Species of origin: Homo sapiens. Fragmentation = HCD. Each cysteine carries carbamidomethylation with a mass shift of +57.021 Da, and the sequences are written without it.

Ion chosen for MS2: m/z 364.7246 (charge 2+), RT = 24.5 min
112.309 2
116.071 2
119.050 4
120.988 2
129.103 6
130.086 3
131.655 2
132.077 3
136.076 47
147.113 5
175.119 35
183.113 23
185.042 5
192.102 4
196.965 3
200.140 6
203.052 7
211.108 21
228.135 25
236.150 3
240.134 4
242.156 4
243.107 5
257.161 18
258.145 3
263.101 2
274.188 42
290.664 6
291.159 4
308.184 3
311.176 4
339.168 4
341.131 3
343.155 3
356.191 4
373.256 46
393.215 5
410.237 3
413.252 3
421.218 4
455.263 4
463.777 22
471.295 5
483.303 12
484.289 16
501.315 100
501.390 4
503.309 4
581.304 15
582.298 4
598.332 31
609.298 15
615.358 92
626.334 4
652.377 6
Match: LNQVVR
Conf.: high, 99%
Chemical formula: C31H57N11O9; Theoretical neutral mass: 727.4341 Da; Precursor error: +0.8 ppm; Intensity explained: 65%; Bond coverage: 5 of 5
Fragment matches: 501.315 is y4; 615.358 is y5; 373.256 is y3; 274.188 is y2; 175.119 is y1; 598.332 is y5-NH3; 228.135 is b2; 211.108 is b2-NH3; 257.161 is y2-NH3; 484.289 is y4-NH3; 483.303 is y4-H2O; 200.140 is a2; 356.191 is b3; 455.263 is b4; 339.168 is b3-NH3; 308.184 is y5++